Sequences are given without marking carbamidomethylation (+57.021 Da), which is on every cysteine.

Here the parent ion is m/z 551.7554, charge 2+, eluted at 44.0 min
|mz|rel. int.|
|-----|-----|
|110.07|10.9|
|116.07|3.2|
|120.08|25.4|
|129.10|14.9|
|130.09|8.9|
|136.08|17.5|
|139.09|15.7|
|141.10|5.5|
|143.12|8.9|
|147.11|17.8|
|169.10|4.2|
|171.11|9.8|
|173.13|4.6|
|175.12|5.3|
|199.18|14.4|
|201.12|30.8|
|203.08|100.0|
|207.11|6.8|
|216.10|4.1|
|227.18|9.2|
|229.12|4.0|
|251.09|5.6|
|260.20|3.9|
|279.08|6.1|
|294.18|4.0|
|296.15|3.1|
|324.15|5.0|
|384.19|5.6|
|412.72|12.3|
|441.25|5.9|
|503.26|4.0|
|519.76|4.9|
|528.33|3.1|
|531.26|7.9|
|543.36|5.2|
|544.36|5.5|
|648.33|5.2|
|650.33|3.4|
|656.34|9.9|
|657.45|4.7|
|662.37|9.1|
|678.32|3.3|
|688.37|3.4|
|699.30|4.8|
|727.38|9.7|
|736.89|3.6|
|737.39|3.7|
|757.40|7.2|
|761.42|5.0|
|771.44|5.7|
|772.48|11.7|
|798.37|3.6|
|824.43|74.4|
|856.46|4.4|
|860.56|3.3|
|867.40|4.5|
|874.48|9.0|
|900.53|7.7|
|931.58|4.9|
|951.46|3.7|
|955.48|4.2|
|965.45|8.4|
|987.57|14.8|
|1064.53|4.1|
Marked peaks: imm F (120.08), y1-H2O (129.10), y1-NH3 (130.09), y1 (147.11), a2 (251.09), b2 (279.08), y2 (294.18), internal-PASQ (384.19), y7++ (412.72), y3 (441.25), precursor-CH4SO++ (519.76), internal-PASQF (531.26), y5 (656.34), internal-PASQFF (678.32), y6 (727.38), y7 (824.43)
Candidate: M(ox)MPASQFFK (80%) / MM(ox)PASQFFK (20%)
Protein: Cytosolic 10-formyltetrahydrofolate dehydrogenase (Aldh1l1, Q8R0Y6); Location: 299-307; Organism: Mus musculus; Measured neutral mass: 1101.496 Da

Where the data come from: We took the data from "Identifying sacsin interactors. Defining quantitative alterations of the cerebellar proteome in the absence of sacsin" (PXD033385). The study covers Homo sapiens and Mus musculus. Conditions of this sample: strain: C57BL/6; material: cerebellum; genotype: wild type; extract: whole tissue lysate (8 M urea); method: Orbitrap Exploris 480. The peptides result from digestion with trypsin. Peptide fragmentation: HCD.